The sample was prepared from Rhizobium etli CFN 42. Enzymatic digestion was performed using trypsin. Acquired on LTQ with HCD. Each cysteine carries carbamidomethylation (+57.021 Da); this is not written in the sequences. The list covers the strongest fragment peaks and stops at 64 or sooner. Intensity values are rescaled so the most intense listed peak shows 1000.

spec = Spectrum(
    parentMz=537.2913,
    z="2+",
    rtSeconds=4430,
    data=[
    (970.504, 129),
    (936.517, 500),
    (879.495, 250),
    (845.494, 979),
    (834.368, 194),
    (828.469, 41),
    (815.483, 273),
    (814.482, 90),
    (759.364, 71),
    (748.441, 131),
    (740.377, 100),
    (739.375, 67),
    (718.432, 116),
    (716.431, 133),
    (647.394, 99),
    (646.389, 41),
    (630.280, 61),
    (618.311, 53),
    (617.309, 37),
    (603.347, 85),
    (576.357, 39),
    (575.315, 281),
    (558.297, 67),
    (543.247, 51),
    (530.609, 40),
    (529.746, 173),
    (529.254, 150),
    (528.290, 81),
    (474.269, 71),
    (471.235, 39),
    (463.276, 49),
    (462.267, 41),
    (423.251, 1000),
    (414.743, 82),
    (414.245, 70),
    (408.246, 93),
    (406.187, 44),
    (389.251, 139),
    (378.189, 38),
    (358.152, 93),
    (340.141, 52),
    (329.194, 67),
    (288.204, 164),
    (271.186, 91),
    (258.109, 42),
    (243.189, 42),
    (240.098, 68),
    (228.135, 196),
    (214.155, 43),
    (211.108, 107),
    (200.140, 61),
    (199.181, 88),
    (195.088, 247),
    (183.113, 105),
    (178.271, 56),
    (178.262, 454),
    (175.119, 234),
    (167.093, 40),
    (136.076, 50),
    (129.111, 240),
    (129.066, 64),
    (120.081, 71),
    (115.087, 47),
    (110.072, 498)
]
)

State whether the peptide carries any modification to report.
Negative.

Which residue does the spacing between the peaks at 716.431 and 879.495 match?
A gap of 163.064 fits tyrosine (Y), residue mass 163.063.

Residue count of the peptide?
9 residues in total.

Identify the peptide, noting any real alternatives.
HGYIVDLTR
P(correct): 99%
Competing matches: none in contention

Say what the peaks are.
y1 = 175.12; y3 = 389.25; y5 = 603.35; y6 = 716.43; y7 = 879.50; y8 = 936.52; b2 = 195.09; b3 = 358.15; b4 = 471.24; b3-H2O = 340.14; a2 = 167.09; precursor-H2O 2+ = 528.29; imm H = 110.07; imm Y = 136.08

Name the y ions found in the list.
y1, y3, y5, y6, y7 and y8.